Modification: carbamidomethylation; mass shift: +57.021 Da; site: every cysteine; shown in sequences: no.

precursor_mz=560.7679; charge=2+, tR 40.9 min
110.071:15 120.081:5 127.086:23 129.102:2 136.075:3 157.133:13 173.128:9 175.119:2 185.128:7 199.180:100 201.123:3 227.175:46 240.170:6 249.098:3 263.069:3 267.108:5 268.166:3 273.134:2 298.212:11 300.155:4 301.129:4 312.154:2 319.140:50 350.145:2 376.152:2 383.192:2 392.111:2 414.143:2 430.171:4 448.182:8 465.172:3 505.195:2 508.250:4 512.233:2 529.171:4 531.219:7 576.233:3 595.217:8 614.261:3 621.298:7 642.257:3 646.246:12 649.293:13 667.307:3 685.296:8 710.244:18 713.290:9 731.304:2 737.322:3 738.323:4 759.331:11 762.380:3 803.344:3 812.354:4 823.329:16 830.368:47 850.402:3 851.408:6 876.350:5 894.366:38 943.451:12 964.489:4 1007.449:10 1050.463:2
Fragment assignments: imm H (110.071); imm Y (136.075); internal LA-28 (157.133); internal LA (185.128); a2 (199.180); b2 (227.175); internal EH-18 (249.098); internal DM(+15.99) (263.069); internal EH (267.108); b3 (298.212); internal ALD (300.155); y2-18 (301.129); y2 (319.140); internal LDM(+15.99) (376.152); internal DM(+15.99)E (392.111); internal M(+15.99)EH (414.143); y3-18 (430.171); y3 (448.182); internal LDM(+15.99)E (505.195); internal DM(+15.99)EH (529.171); y4-64 (531.219); y4 (595.217); y5-64 (646.246); y5 (710.244); y6-64 (759.331); y6 (823.329); y7-64 (830.368); y7-18 (876.350); y7 (894.366); y8-64 (943.451); y8 (1007.449)
Proposed sequence: ILALDM(+15.99)EHY 99%
Modifications: oxidation on M6
Elemental formula: C50H77N11O16S
Error: -5.2 ppm
Matched intensity: 76%
Protein: Aldehyde oxidase (AOX1, Q06278)
Position in protein: 865-873
Precursor neutral mass: 1119.521 Da
Order not shown by the fragments: H8-Y9

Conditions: Derived from Homo sapiens. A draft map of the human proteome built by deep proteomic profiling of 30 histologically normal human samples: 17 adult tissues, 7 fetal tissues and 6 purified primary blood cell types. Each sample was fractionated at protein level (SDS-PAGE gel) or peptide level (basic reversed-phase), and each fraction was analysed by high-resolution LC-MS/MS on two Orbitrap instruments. Sample details: clinical group: histologically normal; time: adult; material: liver; extract: basic reversed-phase peptide fractionation; method: basic reversed-phase fractionation, LTQ Orbitrap Velos; fraction: 20. MS2 fragmentation method: HCD.